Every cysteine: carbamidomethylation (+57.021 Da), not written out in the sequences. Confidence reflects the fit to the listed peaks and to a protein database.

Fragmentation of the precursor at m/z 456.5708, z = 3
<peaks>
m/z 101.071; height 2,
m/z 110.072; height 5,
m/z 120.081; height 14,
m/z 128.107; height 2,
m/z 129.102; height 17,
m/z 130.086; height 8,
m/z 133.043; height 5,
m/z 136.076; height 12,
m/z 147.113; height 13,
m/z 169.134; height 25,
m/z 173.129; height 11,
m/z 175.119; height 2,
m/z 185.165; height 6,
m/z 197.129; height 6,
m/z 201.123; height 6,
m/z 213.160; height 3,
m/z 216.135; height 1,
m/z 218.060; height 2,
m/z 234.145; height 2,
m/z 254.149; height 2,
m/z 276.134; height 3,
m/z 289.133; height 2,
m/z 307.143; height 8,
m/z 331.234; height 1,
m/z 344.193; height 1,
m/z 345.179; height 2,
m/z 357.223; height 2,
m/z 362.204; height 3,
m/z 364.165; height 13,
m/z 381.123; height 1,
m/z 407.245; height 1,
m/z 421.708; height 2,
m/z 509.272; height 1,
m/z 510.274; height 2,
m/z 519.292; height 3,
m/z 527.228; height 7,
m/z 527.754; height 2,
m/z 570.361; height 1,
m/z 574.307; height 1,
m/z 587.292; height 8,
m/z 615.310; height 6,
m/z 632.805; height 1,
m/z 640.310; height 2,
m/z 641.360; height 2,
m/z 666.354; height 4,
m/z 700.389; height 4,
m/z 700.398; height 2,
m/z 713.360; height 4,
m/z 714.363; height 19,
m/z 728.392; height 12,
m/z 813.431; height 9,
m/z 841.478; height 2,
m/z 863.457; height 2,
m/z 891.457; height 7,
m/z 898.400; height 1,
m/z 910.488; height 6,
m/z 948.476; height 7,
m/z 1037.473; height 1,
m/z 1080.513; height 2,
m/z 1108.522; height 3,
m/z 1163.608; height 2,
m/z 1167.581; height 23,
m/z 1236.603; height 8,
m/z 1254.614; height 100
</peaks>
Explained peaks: 147.113: y1; 307.143: y2; 364.165: y3; 527.228: y4; 640.310: y5; 898.400: y7; 527.754: y8^2+; 1167.581: y9; 1254.614: y10; 201.123: b2; 728.392: b6; 841.478: b7; 129.102: y1-H2O; 130.086: y1-NH3; 289.133: y2-H2O; 1037.473: y8-NH3; 1236.603: y10-H2O; 173.129: a2; 700.398: a6; 218.060: internal GC; 357.223: internal SLR; 381.123: internal YGC; 133.043: imm(C(cam)); 136.076: imm(Y)
Sequences that fit:
1. ISLREELYGCK (99%)
PTMs: only the fixed ones | Elemental formula: C59H98N16O19S | Precursor mass error: -0.7 ppm | Backbone bonds with an ion: 9 of 10 | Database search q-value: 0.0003 | Measured neutral mass: 1366.691 Da

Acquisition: Species sampled: Nematostella vectensis. Peptides were produced with trypsin as the protease. The mass spectrometer was Q Exactive. Processing: isotope clusters collapsed and converted to charge 1; other peaks left as measured.